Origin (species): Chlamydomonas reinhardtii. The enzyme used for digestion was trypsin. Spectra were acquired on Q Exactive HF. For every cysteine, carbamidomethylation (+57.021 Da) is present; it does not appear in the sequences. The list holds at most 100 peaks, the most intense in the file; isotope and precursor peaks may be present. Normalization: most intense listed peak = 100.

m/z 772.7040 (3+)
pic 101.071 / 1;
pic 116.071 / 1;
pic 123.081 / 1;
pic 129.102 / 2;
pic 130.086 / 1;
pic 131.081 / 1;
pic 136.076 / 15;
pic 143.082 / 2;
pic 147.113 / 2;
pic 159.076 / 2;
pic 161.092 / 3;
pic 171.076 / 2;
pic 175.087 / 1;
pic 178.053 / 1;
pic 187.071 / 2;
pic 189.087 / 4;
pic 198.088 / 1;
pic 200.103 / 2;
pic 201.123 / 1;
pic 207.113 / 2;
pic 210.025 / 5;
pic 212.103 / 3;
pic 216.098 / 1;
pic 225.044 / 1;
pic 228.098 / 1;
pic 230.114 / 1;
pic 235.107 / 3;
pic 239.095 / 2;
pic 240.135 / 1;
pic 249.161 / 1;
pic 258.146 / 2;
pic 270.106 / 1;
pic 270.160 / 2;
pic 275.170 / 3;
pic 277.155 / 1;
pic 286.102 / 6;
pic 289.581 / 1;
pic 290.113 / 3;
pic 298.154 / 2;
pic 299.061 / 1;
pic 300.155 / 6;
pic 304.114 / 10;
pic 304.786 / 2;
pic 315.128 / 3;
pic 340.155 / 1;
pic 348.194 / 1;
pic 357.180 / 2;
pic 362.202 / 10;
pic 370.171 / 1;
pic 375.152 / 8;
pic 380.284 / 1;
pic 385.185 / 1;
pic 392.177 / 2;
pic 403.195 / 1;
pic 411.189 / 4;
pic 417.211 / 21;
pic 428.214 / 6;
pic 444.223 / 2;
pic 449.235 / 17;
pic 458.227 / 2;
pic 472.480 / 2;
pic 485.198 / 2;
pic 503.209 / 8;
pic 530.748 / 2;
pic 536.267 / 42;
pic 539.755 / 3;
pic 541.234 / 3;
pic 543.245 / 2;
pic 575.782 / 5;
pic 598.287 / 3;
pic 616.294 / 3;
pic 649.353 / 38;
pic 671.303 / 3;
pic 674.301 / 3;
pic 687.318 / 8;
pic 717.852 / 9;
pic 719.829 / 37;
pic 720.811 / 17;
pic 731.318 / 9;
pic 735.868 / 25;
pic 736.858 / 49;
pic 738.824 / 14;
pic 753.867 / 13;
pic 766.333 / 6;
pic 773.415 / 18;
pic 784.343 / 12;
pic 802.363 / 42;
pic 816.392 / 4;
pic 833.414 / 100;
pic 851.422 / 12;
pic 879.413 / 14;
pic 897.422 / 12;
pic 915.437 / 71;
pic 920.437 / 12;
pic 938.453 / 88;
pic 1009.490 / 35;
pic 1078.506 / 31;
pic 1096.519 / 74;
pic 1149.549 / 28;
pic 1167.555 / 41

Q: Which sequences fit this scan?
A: STDAQLDALYAASASW(ox)LSSSQK
Confidence in the match: fairly high
Competing matches: none in contention

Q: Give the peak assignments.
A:
  147.113 y1
  275.170 y2
  362.202 y3
  449.235 y4
  536.267 y5
  649.353 y6
  851.422 y7
  938.453 y8
  1009.490 y9
  1096.519 y10
  1167.555 y11
  189.087 b2
  304.114 b3
  375.152 b4
  503.209 b5
  616.294 b6
  731.318 b7
  802.363 b8
  915.437 b9
  1078.506 b10
  1149.549 b11
  129.102 y1-H2O
  130.086 y1-NH3
  258.146 y2-NH3
  833.414 y7-H2O
  417.211 y7-H2O^2
  920.437 y8-H2O
  539.755 y10-H2O^2
  575.782 y11-NH3^2
  171.076 b2-H2O
  286.102 b3-H2O
  485.198 b5-H2O
  598.287 b6-H2O
  784.343 b8-H2O
  897.422 b9-H2O
  161.092 a2
  131.081 int. AS-CO
  143.082 int. AA
  159.076 int. AS
  187.071 int. DA
  198.088 int. SQ-H2O
  200.103 int. AQ
  201.123 int. LS
  207.113 int. YA-CO
  212.103 int. AAS-H2O
  216.098 int. SQ
  230.114 int. AAS
  235.107 int. YA
  249.161 int. LY-CO
  277.155 int. LY
  290.113 int. SW(ox)
  300.155 int. LDA
  315.128 int. DAQ
  348.194 int. ALY
  385.185 int. SW(ox)L-H2O
  403.195 int. SW(ox)L
  428.214 int. DAQL
  101.071 immonium Q
  136.076 immonium Y

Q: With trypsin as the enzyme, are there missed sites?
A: Count: 0.

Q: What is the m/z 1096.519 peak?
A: Identity of m/z 1096.519: y10 - the last 10 residues (SASWLSSSQK), charge 1+.

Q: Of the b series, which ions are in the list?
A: b2, b3, b4, b5, b6, b7, b8, b9, b10 and b11.